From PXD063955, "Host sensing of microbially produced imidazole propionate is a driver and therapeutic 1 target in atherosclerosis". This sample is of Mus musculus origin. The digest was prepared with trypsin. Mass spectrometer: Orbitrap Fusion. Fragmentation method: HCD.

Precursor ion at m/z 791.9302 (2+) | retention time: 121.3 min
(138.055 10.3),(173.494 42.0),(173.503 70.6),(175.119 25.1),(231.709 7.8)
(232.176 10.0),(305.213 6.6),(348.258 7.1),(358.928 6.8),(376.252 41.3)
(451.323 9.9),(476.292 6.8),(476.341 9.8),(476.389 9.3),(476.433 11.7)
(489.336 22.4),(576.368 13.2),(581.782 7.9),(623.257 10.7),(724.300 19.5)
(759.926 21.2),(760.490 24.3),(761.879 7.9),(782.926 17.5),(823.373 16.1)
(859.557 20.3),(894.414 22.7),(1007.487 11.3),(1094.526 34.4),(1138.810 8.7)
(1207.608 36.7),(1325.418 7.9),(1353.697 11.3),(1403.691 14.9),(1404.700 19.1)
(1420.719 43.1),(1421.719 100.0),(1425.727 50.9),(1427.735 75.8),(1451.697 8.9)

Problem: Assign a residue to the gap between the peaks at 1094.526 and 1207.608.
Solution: Gap of 113.082 observed, consistent with residue mass 113.084 for leucine or isoleucine (L/I).

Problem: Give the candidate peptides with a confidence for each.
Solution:
  (tmtpro)-ALSIAVTGSGSC(cam)R - 0.99

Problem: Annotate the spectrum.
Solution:
  175.119 y1
  305.213 tag ion
  348.258 a1
  376.252 b1
  489.336 b2
  576.368 b3
  623.257 y6
  724.300 y7
  760.490 b5
  782.926 prec-H2O²⁺
  823.373 y8
  859.557 b6
  894.414 y9
  1007.487 y10
  1094.526 y11
  1207.608 y12

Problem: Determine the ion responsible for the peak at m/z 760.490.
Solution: At m/z 760.490: b5, corresponding to the first 5 residues (ALSIA), charge 1+.

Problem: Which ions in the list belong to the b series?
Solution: b1, b2, b3, b5 and b6.

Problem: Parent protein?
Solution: Dystroglycan 1 (Dag1, Q62165), residues 700 to 712.